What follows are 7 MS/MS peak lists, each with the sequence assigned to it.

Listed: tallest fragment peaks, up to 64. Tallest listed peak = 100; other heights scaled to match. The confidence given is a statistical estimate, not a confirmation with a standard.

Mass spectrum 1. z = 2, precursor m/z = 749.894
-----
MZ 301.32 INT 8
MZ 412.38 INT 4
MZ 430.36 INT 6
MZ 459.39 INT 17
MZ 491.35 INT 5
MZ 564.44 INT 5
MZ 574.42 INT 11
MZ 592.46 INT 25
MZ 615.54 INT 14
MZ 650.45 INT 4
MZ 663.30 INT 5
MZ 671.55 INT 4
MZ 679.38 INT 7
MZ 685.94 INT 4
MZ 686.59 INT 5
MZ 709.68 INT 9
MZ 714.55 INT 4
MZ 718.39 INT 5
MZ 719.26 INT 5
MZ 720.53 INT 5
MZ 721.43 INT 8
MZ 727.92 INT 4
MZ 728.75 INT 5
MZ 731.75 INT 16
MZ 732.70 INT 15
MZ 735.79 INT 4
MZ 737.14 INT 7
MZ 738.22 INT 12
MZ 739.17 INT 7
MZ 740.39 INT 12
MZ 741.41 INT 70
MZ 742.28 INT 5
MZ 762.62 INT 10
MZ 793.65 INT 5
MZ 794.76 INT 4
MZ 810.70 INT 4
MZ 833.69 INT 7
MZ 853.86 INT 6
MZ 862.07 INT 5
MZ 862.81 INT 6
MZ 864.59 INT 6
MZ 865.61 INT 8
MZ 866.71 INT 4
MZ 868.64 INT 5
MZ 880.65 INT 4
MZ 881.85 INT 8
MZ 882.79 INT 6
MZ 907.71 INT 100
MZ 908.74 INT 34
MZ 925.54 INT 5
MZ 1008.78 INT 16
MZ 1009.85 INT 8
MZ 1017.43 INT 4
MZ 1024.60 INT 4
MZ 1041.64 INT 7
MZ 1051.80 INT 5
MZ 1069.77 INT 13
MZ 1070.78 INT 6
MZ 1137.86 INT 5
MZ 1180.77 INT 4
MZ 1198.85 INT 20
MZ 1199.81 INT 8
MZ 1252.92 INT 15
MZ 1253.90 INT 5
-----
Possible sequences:
* FVDETPGPIIEPGK - almost certain, 99%
Marked peaks:
  907.71 y9
  908.74 y9 iso1
  592.46 b5
  1198.85 b11
  1008.78 y10
  1252.92 y12
  1069.77 b10
  574.42 b5-H2O
  301.32 y3
  1199.81 b11 iso1
  1009.85 y10 iso1
  430.36 y4
  1070.78 b10 iso1
  1253.90 y12 iso1
  1051.80 b10-H2O
  793.65 y8-NH3
  1137.86 y11
  491.35 b4
  564.44 a5
  1180.77 b11-H2O
  810.70 y8
  412.38 y4-H2O
  671.55 b6-H2O

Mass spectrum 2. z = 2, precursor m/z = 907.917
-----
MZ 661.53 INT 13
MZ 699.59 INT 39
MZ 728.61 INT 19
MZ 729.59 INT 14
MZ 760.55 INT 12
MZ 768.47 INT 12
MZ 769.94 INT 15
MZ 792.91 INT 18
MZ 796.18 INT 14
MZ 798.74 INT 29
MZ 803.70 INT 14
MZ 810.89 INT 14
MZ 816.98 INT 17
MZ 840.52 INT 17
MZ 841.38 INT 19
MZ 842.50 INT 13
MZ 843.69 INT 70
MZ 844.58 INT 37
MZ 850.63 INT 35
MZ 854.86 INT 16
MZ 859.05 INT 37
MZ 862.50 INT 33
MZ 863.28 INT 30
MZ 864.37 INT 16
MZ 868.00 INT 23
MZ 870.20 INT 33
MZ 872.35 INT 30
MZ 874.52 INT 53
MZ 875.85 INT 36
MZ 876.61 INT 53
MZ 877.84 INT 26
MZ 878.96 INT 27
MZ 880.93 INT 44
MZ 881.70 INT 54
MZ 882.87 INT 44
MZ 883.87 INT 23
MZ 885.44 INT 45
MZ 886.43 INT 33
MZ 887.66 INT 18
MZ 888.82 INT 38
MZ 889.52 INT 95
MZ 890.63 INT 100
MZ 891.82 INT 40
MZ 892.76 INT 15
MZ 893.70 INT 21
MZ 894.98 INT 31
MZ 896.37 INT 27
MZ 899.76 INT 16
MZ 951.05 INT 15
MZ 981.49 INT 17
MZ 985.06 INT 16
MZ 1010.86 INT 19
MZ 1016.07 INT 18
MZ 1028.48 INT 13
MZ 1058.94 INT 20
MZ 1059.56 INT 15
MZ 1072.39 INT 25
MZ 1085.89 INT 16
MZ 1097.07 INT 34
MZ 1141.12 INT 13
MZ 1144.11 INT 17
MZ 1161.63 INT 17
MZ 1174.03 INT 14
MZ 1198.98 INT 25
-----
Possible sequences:
* DDEEQGMVLVEHANTK - highly likely, 90%
Source protein: Sugar phosphate transporter domain-containing protein (SELMODRAFT_169825, D8RB82)
Marked peaks:
  699.59 y6
  850.63 y15++
  728.61 y13++

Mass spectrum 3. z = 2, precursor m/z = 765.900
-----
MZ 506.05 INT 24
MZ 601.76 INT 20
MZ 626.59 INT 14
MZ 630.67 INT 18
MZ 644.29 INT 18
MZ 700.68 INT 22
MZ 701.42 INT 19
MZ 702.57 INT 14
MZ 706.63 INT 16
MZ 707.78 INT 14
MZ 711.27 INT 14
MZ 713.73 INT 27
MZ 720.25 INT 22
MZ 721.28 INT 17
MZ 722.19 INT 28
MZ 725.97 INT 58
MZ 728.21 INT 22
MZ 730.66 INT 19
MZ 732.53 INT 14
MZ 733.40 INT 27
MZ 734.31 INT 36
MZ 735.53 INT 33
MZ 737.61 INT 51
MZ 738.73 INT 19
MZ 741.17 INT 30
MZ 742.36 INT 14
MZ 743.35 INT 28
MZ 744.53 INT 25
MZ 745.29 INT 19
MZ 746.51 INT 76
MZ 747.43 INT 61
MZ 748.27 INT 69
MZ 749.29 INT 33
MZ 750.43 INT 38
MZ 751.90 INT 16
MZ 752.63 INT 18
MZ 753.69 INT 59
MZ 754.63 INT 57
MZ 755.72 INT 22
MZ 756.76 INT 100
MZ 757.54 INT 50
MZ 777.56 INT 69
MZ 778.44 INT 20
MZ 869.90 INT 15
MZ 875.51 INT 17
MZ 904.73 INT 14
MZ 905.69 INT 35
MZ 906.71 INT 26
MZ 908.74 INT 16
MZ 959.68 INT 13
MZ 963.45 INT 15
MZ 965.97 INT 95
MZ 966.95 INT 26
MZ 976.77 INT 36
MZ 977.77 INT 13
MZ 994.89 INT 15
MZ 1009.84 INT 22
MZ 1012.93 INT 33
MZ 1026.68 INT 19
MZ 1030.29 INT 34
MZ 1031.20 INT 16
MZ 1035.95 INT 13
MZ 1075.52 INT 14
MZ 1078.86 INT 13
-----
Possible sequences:
* VLENVAQPNYQQK - highly likely, 90%
Marked peaks:
  777.56 y6
  976.77 y8
  905.69 y7
  778.44 y6 iso1
  626.59 b6
  977.77 y8 iso1
  959.68 y8-NH3

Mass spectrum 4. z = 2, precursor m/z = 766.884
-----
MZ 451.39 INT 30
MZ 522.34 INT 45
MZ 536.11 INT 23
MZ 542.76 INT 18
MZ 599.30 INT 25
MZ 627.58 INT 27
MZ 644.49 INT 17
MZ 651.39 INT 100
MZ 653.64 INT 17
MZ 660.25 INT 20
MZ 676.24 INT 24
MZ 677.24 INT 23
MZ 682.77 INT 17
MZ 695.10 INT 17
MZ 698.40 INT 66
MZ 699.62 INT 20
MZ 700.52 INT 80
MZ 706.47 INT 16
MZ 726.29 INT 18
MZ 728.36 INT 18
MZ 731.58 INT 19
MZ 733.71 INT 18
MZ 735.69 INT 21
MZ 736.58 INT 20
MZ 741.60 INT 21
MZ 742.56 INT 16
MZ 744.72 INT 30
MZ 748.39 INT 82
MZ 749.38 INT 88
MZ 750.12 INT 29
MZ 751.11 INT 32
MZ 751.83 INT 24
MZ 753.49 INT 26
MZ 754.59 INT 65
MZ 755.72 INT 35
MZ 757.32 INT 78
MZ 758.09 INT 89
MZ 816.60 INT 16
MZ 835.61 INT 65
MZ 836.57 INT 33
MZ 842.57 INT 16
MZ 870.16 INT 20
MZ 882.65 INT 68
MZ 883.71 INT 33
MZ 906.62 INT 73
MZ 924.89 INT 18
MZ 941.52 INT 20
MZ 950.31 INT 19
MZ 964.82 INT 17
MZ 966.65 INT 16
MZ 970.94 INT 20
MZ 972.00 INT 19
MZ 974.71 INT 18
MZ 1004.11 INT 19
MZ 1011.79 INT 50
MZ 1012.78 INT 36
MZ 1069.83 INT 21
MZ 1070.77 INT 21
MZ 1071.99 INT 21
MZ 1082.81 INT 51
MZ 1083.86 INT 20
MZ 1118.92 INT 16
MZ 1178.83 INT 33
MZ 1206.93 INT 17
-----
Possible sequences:
* DVLADLAALEAM(+15.99)ER - highly likely, 90%
Marked peaks:
  651.39 y5
  758.09 p-H2O++
  906.62 y8
  882.65 b9
  698.40 b7
  835.61 y7
  1082.81 b11
  1011.79 b10
  522.34 y4
  1012.78 b10 iso1
  883.71 b9 iso1
  836.57 y7 iso1
  451.39 y3
  627.58 b6
  660.25 y12++
  1083.86 b11 iso1

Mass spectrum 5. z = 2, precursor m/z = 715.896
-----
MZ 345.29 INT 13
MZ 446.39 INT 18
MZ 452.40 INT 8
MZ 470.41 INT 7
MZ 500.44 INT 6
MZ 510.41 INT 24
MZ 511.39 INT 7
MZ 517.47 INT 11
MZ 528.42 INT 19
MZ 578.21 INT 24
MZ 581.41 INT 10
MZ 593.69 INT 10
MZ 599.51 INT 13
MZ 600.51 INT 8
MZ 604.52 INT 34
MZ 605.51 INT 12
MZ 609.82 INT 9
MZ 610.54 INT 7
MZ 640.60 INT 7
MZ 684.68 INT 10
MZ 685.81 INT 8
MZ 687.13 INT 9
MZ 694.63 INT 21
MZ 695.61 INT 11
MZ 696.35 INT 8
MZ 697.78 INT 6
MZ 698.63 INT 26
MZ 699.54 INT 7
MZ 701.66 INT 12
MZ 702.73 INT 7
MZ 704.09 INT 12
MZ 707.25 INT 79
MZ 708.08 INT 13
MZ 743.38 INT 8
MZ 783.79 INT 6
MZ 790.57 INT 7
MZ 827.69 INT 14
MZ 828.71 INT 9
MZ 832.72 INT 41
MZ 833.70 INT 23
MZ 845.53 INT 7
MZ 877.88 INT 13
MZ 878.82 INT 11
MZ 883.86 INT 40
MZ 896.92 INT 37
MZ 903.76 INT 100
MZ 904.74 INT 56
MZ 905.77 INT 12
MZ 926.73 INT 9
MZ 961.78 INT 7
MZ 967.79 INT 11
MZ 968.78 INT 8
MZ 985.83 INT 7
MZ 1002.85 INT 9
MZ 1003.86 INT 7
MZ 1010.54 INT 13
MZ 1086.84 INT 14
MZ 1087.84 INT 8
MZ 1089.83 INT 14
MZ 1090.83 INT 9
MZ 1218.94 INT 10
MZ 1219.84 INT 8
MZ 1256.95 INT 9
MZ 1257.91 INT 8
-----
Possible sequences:
* VLESVALDSATGLR - almost certain, 99%
Marked peaks:
  903.76 y9
  707.25 p-H2O++
  904.74 y9 iso1
  832.72 y8
  604.52 y6
  510.41 b5-H2O
  833.70 y8 iso1
  694.63 b7-H2O
  528.42 b5
  446.39 y4
  1089.83 y11
  827.69 b8
  1086.84 b11
  599.51 b6
  345.29 y3
  605.51 y6 iso1
  967.79 b10-H2O
  517.47 y5
  695.61 b7-H2O iso1
  581.41 b6-H2O
  1218.94 y12
  828.71 b8 iso1
  1090.83 y11 iso1
  1002.85 y10
  1256.95 b13
  452.40 y9++
  1087.84 b11 iso1
  968.78 b10-H2O iso1
  1257.91 b13 iso1
  1219.84 y12 iso1
  511.39 b5-H2O iso1
  1003.86 y10 iso1

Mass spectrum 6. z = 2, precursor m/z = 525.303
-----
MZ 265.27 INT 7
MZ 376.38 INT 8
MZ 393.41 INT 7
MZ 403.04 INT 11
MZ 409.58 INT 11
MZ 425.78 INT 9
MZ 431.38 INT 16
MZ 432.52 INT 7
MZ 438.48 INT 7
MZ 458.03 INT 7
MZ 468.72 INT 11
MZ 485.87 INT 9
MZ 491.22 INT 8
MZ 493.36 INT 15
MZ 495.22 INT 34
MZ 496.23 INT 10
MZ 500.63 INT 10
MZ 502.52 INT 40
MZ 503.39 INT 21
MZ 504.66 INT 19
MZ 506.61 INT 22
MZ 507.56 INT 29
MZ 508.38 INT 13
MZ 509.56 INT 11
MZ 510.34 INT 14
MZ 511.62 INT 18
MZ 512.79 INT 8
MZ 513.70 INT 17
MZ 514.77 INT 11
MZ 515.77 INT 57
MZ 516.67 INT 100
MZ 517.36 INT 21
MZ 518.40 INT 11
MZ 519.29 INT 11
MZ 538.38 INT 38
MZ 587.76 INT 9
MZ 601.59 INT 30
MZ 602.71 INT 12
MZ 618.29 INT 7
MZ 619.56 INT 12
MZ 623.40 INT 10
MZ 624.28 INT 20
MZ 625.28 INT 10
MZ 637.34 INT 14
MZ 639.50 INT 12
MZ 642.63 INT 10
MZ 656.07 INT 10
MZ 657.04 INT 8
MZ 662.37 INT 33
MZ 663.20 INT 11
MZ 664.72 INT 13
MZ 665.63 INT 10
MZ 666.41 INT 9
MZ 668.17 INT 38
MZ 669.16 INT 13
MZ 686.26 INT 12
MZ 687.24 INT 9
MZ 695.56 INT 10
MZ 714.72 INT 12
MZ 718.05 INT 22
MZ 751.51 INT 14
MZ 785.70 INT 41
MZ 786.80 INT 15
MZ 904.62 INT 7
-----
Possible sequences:
* YTALVAGNLK - almost certain, 98%
Source protein: Major facilitator superfamily (MFS) profile domain-containing protein (SELMODRAFT_165572, D8QV83)
Marked peaks:
  516.67 p-H2O++
  785.70 y8
  502.52 y5
  601.59 y6
  431.38 y4 or b4-H2O
  786.80 y8 iso1
  602.71 y6 iso1
  714.72 y7
  619.56 b6
  265.27 b2
  393.41 y8++

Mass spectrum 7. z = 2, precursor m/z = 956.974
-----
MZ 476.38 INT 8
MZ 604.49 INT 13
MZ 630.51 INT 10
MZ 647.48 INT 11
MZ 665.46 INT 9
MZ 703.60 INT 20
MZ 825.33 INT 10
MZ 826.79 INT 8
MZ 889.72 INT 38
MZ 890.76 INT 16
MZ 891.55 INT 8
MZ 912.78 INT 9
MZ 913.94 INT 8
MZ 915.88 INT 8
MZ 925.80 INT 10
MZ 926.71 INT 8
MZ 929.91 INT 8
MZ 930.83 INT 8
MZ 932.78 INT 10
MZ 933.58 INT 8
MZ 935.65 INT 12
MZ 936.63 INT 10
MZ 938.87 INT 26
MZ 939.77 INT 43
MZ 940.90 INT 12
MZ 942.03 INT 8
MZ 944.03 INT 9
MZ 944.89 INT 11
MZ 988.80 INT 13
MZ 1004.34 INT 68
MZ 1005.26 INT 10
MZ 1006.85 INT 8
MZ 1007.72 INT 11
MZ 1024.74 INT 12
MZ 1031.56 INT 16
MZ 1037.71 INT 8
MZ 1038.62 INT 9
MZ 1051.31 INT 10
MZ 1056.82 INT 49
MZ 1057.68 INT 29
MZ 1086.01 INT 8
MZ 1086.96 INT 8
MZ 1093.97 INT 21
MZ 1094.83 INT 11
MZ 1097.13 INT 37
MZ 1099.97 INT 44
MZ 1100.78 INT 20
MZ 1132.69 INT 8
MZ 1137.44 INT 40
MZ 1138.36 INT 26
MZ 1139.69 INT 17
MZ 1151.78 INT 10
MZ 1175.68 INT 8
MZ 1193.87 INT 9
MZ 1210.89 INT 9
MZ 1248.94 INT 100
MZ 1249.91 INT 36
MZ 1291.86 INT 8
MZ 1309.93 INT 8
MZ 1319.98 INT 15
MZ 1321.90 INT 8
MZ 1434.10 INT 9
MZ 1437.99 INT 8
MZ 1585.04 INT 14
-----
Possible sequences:
* TYGGTNAPYVWVQFPGR - almost certain, 99%
Marked peaks:
  1248.94 y10
  889.72 y7
  1249.91 y10 iso1
  703.60 y6
  890.76 y7 iso1
  1319.98 y11
  1585.04 b14
  604.49 y5
  988.80 y8
  1024.74 b10
  1007.72 b10-NH3
  647.48 b7-H2O
  825.33 y15++
  1151.78 y9
  1434.10 y12
  1210.89 b11
  665.46 b7
  1309.93 b12
  1006.85 b10-H2O
  1291.86 b12-H2O
  476.38 y4
  1437.99 b13

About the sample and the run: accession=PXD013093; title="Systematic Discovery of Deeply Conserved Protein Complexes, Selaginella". Sampled organism(s): Selaginella moellendorffii. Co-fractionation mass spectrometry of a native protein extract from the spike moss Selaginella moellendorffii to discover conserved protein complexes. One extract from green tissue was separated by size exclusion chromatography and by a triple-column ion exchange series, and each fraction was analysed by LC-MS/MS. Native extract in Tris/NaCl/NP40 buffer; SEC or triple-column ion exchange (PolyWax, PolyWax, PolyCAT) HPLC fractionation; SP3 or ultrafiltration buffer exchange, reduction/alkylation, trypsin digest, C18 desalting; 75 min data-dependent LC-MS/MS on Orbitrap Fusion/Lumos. The protease used was trypsin. Instrument used: Orbitrap Fusion Lumos. Fragments were measured at unit resolution, so match them within 0.5 m/z.